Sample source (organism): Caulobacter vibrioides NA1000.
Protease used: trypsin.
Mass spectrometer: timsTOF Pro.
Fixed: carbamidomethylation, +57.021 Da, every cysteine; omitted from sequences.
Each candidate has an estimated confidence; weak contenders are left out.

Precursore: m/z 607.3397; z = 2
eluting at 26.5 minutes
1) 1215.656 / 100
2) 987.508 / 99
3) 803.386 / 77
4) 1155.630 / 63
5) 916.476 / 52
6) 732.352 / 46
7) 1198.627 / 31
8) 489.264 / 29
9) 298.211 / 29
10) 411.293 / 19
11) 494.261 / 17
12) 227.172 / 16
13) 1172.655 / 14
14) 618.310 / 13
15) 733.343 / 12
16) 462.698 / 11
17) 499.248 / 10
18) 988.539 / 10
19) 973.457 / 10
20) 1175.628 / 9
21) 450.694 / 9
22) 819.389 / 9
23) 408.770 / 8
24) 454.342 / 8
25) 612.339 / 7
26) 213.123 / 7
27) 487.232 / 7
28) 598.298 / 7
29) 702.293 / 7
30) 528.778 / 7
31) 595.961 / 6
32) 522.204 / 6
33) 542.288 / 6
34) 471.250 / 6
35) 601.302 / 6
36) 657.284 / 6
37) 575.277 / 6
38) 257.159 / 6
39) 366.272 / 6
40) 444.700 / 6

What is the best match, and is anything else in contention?
LIALANEPSSAK (confidence 99%)

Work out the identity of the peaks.
mz,ion
987.508,y10
803.386,y8
916.476,y9
732.352,y7
489.264,y5
298.211,b3
411.293,b4
494.261,y10 2+
227.172,b2
618.310,y6
542.288,y11-NH3 2+
471.250,y5-H2O